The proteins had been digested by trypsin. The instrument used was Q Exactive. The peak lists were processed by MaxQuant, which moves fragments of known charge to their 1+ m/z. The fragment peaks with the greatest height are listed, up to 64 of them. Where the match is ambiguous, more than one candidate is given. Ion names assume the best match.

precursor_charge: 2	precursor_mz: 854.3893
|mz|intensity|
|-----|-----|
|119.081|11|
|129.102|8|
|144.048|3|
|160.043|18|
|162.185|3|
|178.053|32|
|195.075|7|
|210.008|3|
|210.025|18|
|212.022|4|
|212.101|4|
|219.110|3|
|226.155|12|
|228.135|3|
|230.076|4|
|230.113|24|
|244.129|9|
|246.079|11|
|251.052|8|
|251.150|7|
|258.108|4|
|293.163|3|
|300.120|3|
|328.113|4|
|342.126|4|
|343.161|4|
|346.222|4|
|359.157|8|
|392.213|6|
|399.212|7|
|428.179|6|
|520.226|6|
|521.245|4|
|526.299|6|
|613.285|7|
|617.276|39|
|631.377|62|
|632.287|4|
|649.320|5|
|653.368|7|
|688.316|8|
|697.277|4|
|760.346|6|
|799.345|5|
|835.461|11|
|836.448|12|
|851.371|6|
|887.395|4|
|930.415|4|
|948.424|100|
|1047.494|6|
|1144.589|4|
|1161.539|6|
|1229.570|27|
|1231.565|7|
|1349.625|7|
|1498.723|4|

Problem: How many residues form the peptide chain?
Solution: Residues: 16.

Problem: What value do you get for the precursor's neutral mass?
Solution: Take the m/z, subtract 1.00728, multiply what remains by 2, and you get 1706.764 Da.

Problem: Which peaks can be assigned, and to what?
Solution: 392.213 is y4; 649.320 is y6 +QE; 851.371 is y8 +SD; 948.424 is y9 +P; 1047.494 is y10 +V; 1161.539 is y11 +N; 1349.625 is y13 +ST; 230.113 is b2 +TQ; 359.157 is b3 +E; 760.346 is b7; 129.102 is y1-H2O; 632.287 is y6-NH3; 930.415 is y9-H2O; 212.101 is b2-H2O; 342.126 is b3-NH3; 428.179 is b4-H2O; 300.120 is int(PSD)

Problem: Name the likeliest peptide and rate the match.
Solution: TQESTNVPSDQEGTSK 99%